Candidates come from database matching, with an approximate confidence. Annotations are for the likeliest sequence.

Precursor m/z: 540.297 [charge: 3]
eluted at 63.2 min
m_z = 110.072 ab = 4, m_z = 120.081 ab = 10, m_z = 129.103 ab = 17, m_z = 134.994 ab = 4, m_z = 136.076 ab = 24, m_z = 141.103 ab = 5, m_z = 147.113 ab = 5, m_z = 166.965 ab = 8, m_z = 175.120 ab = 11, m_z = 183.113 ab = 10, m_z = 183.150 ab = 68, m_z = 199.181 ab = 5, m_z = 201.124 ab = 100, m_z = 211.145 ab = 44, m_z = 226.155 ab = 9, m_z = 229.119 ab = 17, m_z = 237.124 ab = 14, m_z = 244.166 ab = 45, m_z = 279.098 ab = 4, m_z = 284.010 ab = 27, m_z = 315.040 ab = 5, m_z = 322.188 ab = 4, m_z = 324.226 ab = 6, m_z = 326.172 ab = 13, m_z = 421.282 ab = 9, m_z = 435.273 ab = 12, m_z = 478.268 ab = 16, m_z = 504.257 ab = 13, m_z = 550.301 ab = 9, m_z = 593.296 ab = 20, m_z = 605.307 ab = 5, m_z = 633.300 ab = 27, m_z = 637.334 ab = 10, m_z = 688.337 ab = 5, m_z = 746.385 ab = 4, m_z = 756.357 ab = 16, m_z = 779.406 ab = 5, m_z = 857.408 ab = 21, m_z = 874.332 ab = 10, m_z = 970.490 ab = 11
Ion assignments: y1+ at 147.113, y2+ at 244.166, y4+ at 478.268, y5+ at 593.296, y6+ at 756.357, y7+ at 857.408, y8+ at 970.490, b2+ at 229.119, b3+ at 326.172, y1-H2O+ at 129.103, y2-H2O+ at 226.155, a2+ at 201.124, LP-CO internal at 183.150, LP internal at 211.145, YD internal at 279.098, LPI internal at 324.226, LPIP internal at 421.282, imm Y at 136.076
Peptide: DLPIPLITYDAYPK
Assignment confidence: 99%
Calculated mass: 1617.8654 Da; Explained intensity: 69%; Source protein: N-chimaerin (CHN1, P15882); Residues the ladder does not order: D1-L2, I4-L6, A11-Y12

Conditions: The sample under study is from Homo sapiens. The digestion used trypsin. The method of fragmentation was HCD.